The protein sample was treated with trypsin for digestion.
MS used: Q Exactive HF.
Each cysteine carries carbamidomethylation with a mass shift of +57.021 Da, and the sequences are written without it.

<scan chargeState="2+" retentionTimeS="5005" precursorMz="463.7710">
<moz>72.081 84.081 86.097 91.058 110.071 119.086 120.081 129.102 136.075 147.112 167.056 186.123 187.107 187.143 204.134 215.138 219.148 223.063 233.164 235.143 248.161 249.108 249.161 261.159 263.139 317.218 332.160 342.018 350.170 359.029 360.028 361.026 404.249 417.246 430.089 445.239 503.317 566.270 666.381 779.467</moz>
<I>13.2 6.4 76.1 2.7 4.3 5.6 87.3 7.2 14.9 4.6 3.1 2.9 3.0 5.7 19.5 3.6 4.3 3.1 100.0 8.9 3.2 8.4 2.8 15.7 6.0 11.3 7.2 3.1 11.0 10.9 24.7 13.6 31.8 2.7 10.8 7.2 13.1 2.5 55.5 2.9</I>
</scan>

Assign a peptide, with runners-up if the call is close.
FIYVSLGK (99%)

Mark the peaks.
[(147.11, "y1"), (204.13, "y2"), (317.22, "y3"), (404.25, "y4"), (503.32, "y5"), (666.38, "y6"), (779.47, "y7"), (261.16, "b2"), (129.10, "y1-H2O"), (186.12, "y2-H2O"), (187.11, "y2-NH3"), (233.16, "a2"), (235.14, "internal YV-CO"), (263.14, "internal YV"), (332.16, "internal YVS-H2O"), (350.17, "internal YVS"), (72.08, "imm V"), (84.08, "imm K-NH3"), (86.10, "imm L/I"), (120.08, "imm F"), (136.08, "imm Y")]

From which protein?
Transcription termination/antitermination protein NusA (nusA, A0ABM5LWM3), residues 149 to 156.

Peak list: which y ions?
y1, y2, y3, y4, y5, y6 and y7.

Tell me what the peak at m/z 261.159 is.
Ion: b2. m/z: 261.159. Corresponds to the first 2 residues (FI), charge 1+.

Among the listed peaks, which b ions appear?
b2.